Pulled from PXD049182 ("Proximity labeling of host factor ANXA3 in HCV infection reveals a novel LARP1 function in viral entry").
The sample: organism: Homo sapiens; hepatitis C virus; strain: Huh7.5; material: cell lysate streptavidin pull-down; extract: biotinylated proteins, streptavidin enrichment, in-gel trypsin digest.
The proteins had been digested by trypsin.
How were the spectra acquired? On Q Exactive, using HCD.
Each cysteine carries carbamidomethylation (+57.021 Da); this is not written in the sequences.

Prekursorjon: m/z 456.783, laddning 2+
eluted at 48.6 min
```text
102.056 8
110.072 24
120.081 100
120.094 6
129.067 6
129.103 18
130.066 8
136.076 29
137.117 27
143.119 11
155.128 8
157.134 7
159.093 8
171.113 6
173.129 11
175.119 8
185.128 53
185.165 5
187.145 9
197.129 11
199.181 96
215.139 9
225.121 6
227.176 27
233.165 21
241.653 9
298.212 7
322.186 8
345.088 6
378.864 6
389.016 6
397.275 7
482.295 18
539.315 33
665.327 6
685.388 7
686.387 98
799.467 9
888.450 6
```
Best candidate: LLFGPTVR[Label:13C(6)15N(4)] (prob. 99%)
Elemental formula: C37[13C]6H71N7[15N]4O10; Calculated mass: 911.5468 Da; Share of listed intensity explained: 59%; Protein: Small ribosomal subunit protein uS2m (MRPS2, Q9Y399); Order not shown by the fragments: P5-V7
Peak assignments:
- immonium F, 120.081
- y1, 185.128
- a2, 199.181
- b2, 227.176
- y4++, 241.653
- y4, 482.295
- y5, 539.315
- y6, 686.387
- y7, 799.467